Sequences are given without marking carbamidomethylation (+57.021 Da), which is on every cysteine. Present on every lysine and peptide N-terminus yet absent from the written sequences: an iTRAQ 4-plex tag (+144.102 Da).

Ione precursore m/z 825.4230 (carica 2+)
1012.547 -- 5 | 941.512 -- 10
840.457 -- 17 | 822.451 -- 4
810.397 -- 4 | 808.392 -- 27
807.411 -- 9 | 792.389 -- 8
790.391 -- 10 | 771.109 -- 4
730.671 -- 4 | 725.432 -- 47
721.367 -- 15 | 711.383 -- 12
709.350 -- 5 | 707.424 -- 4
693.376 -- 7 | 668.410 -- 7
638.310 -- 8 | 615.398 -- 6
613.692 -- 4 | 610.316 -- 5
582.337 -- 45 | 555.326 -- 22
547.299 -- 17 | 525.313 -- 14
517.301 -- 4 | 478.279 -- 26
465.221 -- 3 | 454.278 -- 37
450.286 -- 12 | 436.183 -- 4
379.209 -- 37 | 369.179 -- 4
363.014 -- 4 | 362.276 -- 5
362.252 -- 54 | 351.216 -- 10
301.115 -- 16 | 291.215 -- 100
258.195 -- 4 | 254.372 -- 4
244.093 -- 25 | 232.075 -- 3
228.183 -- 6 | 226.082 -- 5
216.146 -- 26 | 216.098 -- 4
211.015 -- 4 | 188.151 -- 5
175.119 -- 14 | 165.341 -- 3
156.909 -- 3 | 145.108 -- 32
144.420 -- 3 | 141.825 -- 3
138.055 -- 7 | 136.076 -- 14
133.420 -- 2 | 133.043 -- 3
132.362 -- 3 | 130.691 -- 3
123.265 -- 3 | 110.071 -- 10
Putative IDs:
#1 AYVCATN[+0.9840]GLTYK [99%]
Modifications: deamidation on N7
Chemical formula: C68[13C]6H116N16[15N]2O22S
Calculated mass: 1648.8374 Da
Mass error: -3.6 ppm
Matched intensity: 55%
Bond coverage: 11 of 11
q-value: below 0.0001
Species: Mus musculus
Ions assigned:
1012.547 -- 5 = y8 | 941.512 -- 10 = y7
840.457 -- 17 = y6 | 822.451 -- 4 = y6-H2O
810.397 -- 4 = b6 | 808.392 -- 27 = n/a
807.411 -- 9 = n/a | 792.389 -- 8 = b6-H2O
790.391 -- 10 = n/a | 771.109 -- 4 = n/a
730.671 -- 4 = n/a | 725.432 -- 47 = y5
721.367 -- 15 = n/a | 711.383 -- 12 = n/a
709.350 -- 5 = b5 | 707.424 -- 4 = y5-H2O
693.376 -- 7 = n/a | 668.410 -- 7 = y4
638.310 -- 8 = b4 | 615.398 -- 6 = n/a
613.692 -- 4 = n/a | 610.316 -- 5 = a4
582.337 -- 45 = n/a | 555.326 -- 22 = y3
547.299 -- 17 = n/a | 525.313 -- 14 = n/a
517.301 -- 4 = n/a | 478.279 -- 26 = b3
465.221 -- 3 = n/a | 454.278 -- 37 = y2
450.286 -- 12 = a3 | 436.183 -- 4 = n/a
379.209 -- 37 = b2 | 369.179 -- 4 = n/a
363.014 -- 4 = n/a | 362.276 -- 5 = n/a
362.252 -- 54 = n/a | 351.216 -- 10 = a2
301.115 -- 16 = n/a | 291.215 -- 100 = y1
258.195 -- 4 = n/a | 254.372 -- 4 = n/a
244.093 -- 25 = n/a | 232.075 -- 3 = internal CA
228.183 -- 6 = n/a | 226.082 -- 5 = n/a
216.146 -- 26 = b1 | 216.098 -- 4 = n/a
211.015 -- 4 = n/a | 188.151 -- 5 = a1
175.119 -- 14 = n/a | 165.341 -- 3 = n/a
156.909 -- 3 = n/a | 145.108 -- 32 = whole tag
144.420 -- 3 = n/a | 141.825 -- 3 = n/a
138.055 -- 7 = n/a | 136.076 -- 14 = immonium Y
133.420 -- 2 = n/a | 133.043 -- 3 = immonium C(cam)
132.362 -- 3 = n/a | 130.691 -- 3 = n/a
123.265 -- 3 = n/a | 110.071 -- 10 = n/a

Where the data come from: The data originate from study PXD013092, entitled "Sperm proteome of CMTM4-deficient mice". organism=Mus musculus. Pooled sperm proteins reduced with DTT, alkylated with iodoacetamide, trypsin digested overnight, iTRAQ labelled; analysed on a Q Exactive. Conditions of this sample: material: sperm; itraq mix: Cmtm4 knockout and wild type. Proteolysis: trypsin. The measurements were made on Q Exactive.